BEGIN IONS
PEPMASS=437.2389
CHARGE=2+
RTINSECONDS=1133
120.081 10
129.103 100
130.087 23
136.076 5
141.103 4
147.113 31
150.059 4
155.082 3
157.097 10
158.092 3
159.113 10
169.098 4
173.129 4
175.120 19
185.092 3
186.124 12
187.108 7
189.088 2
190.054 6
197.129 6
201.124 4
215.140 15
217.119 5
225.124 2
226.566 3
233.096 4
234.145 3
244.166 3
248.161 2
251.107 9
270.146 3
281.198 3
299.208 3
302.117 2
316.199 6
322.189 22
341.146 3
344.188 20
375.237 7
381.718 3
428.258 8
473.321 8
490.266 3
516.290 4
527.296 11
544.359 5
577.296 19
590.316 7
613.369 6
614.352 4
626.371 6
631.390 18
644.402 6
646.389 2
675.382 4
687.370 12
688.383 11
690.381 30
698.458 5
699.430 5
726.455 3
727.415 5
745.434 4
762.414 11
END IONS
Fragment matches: y1 147.11, y2 234.15, y6 590.32, y7 687.37, y7 2+ 344.19, b2 187.11, y1-H2O 129.10, y1-NH3 130.09, y2-NH3 217.12, b2-H2O 169.10, a2 159.11, int PGEG 341.15
Best hit: VSPGEGISK
Match confidence: highly likely
Other candidates: none
PTMs: none
Chemical formula: C37H64N10O14
Calculated monoisotopic mass: 872.4603 Da
Precursor mass error: +3.3 ppm
Intensity explained: 38%
Bonds covered: 4 of 8
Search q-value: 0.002
Protein: DAK2 domain fusion protein YloV (Ferpe_0055, H9U9M4)
Cleavage: one end was not made by the enzyme

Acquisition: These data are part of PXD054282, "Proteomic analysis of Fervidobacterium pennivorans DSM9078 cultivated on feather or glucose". The sample under study is from Fervidobacterium pennivorans DSM 9078. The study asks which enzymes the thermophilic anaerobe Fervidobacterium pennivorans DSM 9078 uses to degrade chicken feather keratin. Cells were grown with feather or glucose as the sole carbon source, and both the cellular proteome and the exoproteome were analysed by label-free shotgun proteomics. Sample details: strain: DSM 9078; genome: CP003260. The sample was digested using trypsin. The measurements were made on Orbitrap Exploris 480.